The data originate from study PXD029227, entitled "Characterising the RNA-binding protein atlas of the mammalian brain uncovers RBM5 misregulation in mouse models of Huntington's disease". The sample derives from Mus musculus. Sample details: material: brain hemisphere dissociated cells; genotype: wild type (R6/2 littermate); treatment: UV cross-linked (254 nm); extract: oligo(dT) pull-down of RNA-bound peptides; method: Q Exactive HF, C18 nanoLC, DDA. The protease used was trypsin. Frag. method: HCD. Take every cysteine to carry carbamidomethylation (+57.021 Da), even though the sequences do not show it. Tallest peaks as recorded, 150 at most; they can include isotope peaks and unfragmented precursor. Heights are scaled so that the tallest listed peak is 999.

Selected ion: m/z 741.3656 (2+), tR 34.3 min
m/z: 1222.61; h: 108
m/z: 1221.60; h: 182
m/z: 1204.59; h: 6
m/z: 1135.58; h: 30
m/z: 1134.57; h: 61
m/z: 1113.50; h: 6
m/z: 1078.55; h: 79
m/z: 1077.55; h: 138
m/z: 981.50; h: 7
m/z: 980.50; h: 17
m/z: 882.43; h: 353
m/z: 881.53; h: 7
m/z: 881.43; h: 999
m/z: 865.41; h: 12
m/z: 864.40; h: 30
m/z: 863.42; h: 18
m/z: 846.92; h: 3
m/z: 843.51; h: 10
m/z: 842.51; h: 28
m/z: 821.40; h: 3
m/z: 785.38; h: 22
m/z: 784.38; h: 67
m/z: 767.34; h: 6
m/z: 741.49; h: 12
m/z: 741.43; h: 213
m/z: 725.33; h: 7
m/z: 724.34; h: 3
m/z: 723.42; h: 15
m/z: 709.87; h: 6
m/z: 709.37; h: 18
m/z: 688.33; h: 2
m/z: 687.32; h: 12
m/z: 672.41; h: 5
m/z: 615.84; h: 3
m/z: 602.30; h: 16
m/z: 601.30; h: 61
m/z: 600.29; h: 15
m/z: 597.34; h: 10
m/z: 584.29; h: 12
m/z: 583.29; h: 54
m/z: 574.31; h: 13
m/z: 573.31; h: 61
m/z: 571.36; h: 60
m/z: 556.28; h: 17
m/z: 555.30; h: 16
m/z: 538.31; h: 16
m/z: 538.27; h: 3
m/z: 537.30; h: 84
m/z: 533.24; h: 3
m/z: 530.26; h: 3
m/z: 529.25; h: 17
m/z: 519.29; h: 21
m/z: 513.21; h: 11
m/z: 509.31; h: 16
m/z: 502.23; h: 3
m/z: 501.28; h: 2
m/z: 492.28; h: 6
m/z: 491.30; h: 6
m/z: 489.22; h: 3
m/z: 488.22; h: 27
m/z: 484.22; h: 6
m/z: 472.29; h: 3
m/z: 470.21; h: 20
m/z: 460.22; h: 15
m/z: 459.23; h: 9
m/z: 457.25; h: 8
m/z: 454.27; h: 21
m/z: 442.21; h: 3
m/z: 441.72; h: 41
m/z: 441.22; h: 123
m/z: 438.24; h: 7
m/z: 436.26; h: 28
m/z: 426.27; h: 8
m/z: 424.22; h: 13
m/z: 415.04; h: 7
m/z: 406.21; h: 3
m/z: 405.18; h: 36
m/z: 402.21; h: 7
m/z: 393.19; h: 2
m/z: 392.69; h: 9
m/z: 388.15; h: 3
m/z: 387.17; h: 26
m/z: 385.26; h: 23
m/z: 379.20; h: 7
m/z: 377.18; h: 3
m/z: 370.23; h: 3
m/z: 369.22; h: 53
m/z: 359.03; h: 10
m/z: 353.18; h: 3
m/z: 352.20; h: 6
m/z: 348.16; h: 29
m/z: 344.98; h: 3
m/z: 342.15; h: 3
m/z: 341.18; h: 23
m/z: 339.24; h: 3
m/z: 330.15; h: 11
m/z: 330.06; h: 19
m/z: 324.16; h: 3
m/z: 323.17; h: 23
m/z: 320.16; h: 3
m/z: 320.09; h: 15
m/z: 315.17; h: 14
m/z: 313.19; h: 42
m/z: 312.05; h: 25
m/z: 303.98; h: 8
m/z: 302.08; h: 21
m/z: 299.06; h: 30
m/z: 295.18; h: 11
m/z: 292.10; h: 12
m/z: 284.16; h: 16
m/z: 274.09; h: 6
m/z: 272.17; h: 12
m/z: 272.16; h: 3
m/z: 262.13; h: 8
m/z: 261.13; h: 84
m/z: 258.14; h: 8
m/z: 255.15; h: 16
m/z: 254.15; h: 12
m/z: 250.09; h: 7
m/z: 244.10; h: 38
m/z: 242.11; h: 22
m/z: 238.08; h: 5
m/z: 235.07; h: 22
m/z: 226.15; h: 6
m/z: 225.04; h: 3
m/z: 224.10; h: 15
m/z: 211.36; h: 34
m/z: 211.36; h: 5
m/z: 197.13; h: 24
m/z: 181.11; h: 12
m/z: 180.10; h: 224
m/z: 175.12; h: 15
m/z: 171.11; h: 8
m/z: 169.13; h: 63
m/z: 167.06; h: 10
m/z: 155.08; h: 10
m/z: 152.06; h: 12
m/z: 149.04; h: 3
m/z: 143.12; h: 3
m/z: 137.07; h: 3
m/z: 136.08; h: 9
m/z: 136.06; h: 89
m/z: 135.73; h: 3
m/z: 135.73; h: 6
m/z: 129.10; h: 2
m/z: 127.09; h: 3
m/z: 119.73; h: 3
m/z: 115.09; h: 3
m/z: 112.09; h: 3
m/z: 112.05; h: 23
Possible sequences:
1) LM(ox)SGPVPPSACPPR - 99%
Elemental formula: C63H104N18O19S2
Precursor error: -0.0 ppm
From protein: ELAV-like protein 4 (Elavl4, Q61701)
Measured neutral mass: 1480.717 Da
Stretches of unproven order: L1-M2
Ions assigned:
m/z 112.09: imm(R-NH3)
m/z 127.09: internal GP-CO
m/z 155.08: internal GP
m/z 175.12: y1
m/z 197.13: b2-CH4SO
m/z 224.10: internal SGP-H2O
m/z 235.07: internal M(ox)S
m/z 242.11: internal SGP
m/z 254.15: internal GPV
m/z 255.15: y2-NH3
m/z 261.13: b2
m/z 262.13: b2 isotope
m/z 272.17: y2
m/z 274.09: internal M(ox)SG-H2O
m/z 284.16: b3-CH4SO
m/z 292.10: internal M(ox)SG
m/z 320.16: a3
m/z 330.15: b3-H2O
m/z 341.18: b4-CH4SO
m/z 348.16: b3
m/z 352.20: y3-NH3
m/z 353.18: internal PPSA
m/z 369.22: y3
m/z 370.23: y3 isotope
m/z 377.18: a4
m/z 387.17: b4-H2O
m/z 392.69: y7 2+
m/z 393.19: y7 2+ isotope
m/z 405.18: b4
m/z 438.24: b5-CH4SO
m/z 441.22: y8 2+
m/z 441.72: y8 2+ isotope
m/z 484.22: b5-H2O
m/z 502.23: b5
m/z 513.21: internal PPSAC
m/z 529.25: y4
m/z 530.26: y4 isotope
m/z 537.30: b6-CH4SO
m/z 538.31: b6-CH4SO isotope
m/z 573.31: a6
m/z 574.31: a6 isotope
m/z 583.29: b6-H2O
m/z 584.29: b6-H2O isotope
m/z 600.29: y5
m/z 601.30: b6
m/z 602.30: b6 isotope
m/z 687.32: y6
m/z 688.33: y6 isotope
m/z 709.37: precursor-CH4SO 2+
m/z 709.87: precursor-CH4SO 2+ isotope
m/z 767.34: y7-NH3
m/z 784.38: y7
m/z 785.38: y7 isotope
m/z 863.42: y8-H2O
m/z 864.40: y8-NH3
m/z 865.41: y8-NH3 isotope
m/z 881.43: y8
m/z 882.43: y8 isotope
m/z 980.50: y9
m/z 981.50: y9 isotope
m/z 1077.55: y10
m/z 1078.55: y10 isotope
m/z 1113.50: b11
m/z 1134.57: y11
m/z 1135.58: y11 isotope
m/z 1221.60: y12
m/z 1222.61: y12 isotope